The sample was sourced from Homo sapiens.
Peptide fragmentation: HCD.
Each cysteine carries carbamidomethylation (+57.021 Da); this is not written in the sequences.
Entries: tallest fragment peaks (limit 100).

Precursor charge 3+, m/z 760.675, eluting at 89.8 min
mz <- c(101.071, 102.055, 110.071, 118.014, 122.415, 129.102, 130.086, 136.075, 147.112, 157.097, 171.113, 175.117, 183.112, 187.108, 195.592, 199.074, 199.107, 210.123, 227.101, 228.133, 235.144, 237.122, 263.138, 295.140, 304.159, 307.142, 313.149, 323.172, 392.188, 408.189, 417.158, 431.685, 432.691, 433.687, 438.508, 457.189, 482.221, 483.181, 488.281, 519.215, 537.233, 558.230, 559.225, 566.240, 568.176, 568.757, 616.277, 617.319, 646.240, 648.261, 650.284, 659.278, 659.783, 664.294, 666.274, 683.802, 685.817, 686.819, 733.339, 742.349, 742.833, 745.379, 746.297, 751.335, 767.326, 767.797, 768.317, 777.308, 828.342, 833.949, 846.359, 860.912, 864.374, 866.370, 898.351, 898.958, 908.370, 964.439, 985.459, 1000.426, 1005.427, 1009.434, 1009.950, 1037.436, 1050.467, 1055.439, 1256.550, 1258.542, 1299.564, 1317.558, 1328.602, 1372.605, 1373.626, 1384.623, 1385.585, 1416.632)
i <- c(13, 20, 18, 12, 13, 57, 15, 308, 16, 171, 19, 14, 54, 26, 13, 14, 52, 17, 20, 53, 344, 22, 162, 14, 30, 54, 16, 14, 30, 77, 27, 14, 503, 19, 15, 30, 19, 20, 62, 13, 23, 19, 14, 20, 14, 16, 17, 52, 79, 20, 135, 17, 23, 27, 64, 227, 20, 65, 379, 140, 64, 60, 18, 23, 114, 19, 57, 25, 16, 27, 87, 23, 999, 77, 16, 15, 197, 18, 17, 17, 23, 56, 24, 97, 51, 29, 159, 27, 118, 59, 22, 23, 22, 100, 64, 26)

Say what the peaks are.
147.112 is y1 +K, 307.142 is y2 +C, 408.189 is y3 +T, 537.233 is y4 +E, 666.274 is y5 +E, 767.326 is y6 +T, 864.374 is y7 +P, 432.691 is y7(2+), 482.221 is y8(2+) +V, 1050.467 is y9 +S, 686.819 is y13(2+), 1009.434 is y18(2+), 263.138 is b2 +YV, 392.188 is b3 +E, 908.370 is b7, 1005.427 is b8 +P, 1317.558 is b12, 659.278 is b12(2+), 1416.632 is b13 +V, 129.102 is y1-H2O, 130.086 is y1-NH3, 195.592 is y3-H2O(2+), 519.215 is y4-H2O, 648.261 is y5-H2O, 846.359 is y7-H2O, 1258.542 is y12-NH3, 1000.426 is y18-H2O(2+), 1299.564 is b12-H2O, 650.284 is b12-H2O(2+), 235.144 is a2, 171.113 is int. PT-CO, 187.108 is int. SV, 199.107 is int. PT, 313.149 is int. PGAS, 323.172 is int. PPGA, 457.189 is int. PTEE, 483.181 is int. EDTH, 102.055 is E immonium, 110.071 is H immonium, 136.075 is Y immonium, 659.783 is b12(2+) isotope

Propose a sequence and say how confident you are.
YVEDTHYPPGASVPTEETCK (firm, 99%)

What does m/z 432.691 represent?
m/z: 432.691 | Ion: y7(2+) | Description: the last 7 residues (PTEETCK), charge 2+